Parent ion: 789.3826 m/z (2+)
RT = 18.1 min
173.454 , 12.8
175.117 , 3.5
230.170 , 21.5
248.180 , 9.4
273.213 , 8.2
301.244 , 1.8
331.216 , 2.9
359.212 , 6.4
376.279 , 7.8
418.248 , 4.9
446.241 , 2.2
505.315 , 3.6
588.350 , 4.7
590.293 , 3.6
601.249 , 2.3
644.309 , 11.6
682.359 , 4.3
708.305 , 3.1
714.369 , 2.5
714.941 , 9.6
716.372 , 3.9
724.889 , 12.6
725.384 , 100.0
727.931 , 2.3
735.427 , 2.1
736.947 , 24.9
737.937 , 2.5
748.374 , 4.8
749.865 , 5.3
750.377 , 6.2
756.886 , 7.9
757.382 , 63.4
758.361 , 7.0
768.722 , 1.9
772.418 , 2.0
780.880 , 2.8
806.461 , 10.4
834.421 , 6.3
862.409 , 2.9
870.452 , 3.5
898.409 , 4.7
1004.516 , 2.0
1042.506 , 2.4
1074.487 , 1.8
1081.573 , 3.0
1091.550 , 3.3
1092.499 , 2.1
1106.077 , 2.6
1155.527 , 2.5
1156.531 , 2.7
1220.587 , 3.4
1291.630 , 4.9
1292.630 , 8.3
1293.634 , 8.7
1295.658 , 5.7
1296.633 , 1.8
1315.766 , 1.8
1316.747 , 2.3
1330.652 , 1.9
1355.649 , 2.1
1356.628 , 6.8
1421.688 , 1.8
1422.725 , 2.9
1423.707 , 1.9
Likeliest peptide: [TMT6plex]-ESM[Oxidation]DAFM[Oxidation]EK[TMT6plex]
Reliability: 90%
Lower-ranked matches: none in contention
PTMs: a TMT 6/10/11-plex tag on the N-terminus, oxidation on M3, oxidation on M7 and a TMT 6/10/11-plex tag on K9; Molecular formula: C61[13C]8H110N12[15N]2O23S2; Precursor mass error: -0.8 ppm; Share of listed intensity explained: 32%; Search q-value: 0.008
Fragment matches: intact tag = 230.17 | a1 = 331.22 | b1 = 359.21 | y1 = 376.28 | a2 = 418.25 | b2 = 446.24 | y2 = 505.32 | y3-CH4SO = 588.35 | b4-CH4SO = 644.31 | b4 = 708.31 | precursor-CH4SO++ = 757.38 | precursor-NH3++ = 780.88 | y5-CH4SO = 806.46 | b6-CH4SO = 862.41 | y5 = 870.45

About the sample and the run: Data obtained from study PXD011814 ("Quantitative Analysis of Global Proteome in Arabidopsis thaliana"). Derived from Arabidopsis thaliana. Sample conditions: material: seedling. Protease for the digest: trypsin. Mass spectrometer Q Exactive, fragmentation HCD.